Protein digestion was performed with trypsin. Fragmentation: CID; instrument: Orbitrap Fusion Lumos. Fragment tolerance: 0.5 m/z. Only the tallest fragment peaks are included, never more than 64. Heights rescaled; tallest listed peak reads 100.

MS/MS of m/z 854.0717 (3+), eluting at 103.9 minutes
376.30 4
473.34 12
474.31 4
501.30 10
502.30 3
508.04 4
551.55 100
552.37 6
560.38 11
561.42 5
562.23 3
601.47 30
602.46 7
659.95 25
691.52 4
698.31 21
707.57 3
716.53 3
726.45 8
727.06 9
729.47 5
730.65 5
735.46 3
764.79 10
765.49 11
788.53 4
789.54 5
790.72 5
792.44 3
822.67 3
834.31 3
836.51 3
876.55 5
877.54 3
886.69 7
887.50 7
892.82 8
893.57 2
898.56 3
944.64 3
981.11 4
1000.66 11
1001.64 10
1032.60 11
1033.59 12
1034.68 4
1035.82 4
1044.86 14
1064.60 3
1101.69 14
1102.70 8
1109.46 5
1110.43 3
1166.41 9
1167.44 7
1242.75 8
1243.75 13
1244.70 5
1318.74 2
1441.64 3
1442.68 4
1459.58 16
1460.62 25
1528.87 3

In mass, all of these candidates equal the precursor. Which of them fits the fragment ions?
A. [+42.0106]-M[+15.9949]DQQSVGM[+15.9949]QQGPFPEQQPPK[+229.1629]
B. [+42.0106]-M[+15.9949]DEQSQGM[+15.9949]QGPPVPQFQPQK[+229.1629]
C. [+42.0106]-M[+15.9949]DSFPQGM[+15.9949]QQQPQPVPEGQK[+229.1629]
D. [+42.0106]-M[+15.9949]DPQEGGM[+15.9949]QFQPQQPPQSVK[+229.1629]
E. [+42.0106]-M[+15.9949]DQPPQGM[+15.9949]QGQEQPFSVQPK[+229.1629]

Answer B: [+42.0106]-M[+15.9949]DEQSQGM[+15.9949]QGPPVPQFQPQK[+229.1629]. The number of matched b and y ions is 6 for A, 17 for B, 5 for C, 3 for D and 4 for E.

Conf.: very high
Fragment annotation: 376.30 -> y1; 551.55 -> y7(2+); 601.47 -> y3; 602.46 -> y3 M+1; 698.31 -> y10(2+); 726.45 -> y11(2+); 729.47 -> y4; 790.72 -> y12(2+); 834.31 -> b7; 876.55 -> y5; 877.54 -> y5 M+1; 1101.69 -> y7; 1102.70 -> y7 M+1; 1109.46 -> b9; 1110.43 -> b9 M+1; 1166.41 -> b10; 1167.44 -> b10 M+1; 1441.64 -> b13-H2O; 1459.58 -> b13